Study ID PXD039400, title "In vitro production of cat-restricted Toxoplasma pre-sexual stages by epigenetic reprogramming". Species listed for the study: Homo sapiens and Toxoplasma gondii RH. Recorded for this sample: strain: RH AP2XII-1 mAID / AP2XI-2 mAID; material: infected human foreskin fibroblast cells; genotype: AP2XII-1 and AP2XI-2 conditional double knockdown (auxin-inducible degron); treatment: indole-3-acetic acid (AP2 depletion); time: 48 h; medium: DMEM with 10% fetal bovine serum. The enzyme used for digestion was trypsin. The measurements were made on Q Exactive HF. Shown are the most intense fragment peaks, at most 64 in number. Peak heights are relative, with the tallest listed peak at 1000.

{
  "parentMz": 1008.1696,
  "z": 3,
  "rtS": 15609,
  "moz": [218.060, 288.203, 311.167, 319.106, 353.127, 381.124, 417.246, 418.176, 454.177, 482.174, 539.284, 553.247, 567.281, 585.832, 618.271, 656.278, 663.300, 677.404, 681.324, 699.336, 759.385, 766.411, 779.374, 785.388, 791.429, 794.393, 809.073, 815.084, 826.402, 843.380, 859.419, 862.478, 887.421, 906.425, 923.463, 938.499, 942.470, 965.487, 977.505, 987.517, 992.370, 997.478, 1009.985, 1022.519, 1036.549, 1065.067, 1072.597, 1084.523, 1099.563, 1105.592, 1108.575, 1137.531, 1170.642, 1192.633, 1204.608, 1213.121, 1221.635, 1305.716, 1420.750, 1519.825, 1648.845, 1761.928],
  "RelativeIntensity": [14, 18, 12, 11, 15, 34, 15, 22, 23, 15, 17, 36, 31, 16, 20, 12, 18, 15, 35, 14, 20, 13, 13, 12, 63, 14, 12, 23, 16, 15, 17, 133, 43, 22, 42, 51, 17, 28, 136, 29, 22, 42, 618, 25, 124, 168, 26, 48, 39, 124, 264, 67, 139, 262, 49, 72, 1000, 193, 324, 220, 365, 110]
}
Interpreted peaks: 288.20 = y2 +IR, 417.25 = y3 +E, 677.40 = y5 +FI, 791.43 = y6 +N, 862.48 = y7 +A, 977.51 = y8 +D, 1105.59 = y9 +K, 1192.63 = y10 +S, 1305.72 = y11 +L, 1420.75 = y12 +D, 1519.83 = y13 +V, 1648.85 = y14 +E, 1761.93 = y15 +L, 938.50 = y16(2+) +N, 1036.55 = y18(2+) +PV, 1065.07 = y19(2+) +G, 1108.58 = y20(2+) +S, 1221.64 = y22(2+) +PE, 418.18 = b4, 1099.56 = y20-H2O(2+), 1213.12 = y22-NH3(2+), 218.06 = int(C[Carbamidomethyl]G), 319.11 = int(TC[Carbamidomethyl]G), 381.12 = int(C[Carbamidomethyl]GY), 482.17 = int(TC[Carbamidomethyl]GY), 567.28 = int(PESGPV)
Putative IDs: {"VTC[Carbamidomethyl]GYPESGPVNLEVDLSKDANFIEIR": "99%"}
Modifications: carbamidomethylation on C3 | Monoisotopic mass: 3021.4754 Da | Share of listed intensity explained: 71% | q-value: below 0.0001 | Organism: Toxoplasma gondii | Order not shown by the fragments: V1-G4, P6-E7, P10-V11, F23-I24, I26-R27